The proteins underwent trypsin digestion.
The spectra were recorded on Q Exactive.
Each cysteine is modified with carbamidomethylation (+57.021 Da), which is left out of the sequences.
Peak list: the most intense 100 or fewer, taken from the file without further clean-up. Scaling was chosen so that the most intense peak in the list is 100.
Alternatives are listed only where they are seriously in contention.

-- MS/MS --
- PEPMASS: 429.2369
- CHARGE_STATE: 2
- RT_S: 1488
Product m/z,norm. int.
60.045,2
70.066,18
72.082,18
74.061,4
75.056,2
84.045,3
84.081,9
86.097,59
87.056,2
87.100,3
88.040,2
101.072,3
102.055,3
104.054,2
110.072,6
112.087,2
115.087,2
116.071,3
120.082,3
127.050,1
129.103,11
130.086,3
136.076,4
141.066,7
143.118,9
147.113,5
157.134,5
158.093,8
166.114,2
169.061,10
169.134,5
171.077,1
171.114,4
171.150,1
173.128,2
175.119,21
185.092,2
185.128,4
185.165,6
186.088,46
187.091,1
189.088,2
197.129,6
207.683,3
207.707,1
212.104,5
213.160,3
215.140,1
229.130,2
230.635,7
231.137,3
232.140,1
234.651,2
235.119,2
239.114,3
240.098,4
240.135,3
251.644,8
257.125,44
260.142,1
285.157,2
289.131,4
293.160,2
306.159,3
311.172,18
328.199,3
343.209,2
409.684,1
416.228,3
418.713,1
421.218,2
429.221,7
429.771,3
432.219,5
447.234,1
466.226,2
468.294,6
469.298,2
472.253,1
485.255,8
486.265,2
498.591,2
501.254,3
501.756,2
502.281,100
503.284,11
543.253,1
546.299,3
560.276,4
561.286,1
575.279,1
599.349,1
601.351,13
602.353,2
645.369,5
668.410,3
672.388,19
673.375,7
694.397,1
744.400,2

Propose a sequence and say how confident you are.
ANAVPVMR (99%)

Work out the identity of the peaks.
* 502.281 = y4+
* 186.088 = b2+
* 257.125 = b3+
* 175.119 = y1+
* 672.388 = y6+
* 70.066 = Imm-P
* 72.082 = Imm-V
* 601.351 = y5+
* 503.284 = y4+ iso1
* 169.061 = b2-NH3+
* 143.118 = internal AV-CO
* 485.255 = y4-NH3+
* 158.093 = a2+
* 251.644 = y4++
* 197.129 = internal VP
* 169.134 = internal VP-CO
* 289.131 = y2-NH3+
* 240.098 = b3-NH3+
* 171.114 = internal AV
* 239.114 = b3-H2O+
* 306.159 = y2+
* 87.056 = Imm-N
* 112.087 = Imm-R-NH3
* 285.157 = internal NAV
* 602.353 = y5+ iso1
* 229.130 = a3+
* 104.054 = Imm-M
* 187.091 = b2+ iso1

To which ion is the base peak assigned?
The peak at m/z 502.281 belongs to y4+, i.e. the last 4 residues (PVMR), charge 1+.

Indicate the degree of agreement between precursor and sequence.
The error is +0.4 ppm relative to the theoretical m/z of 429.2367.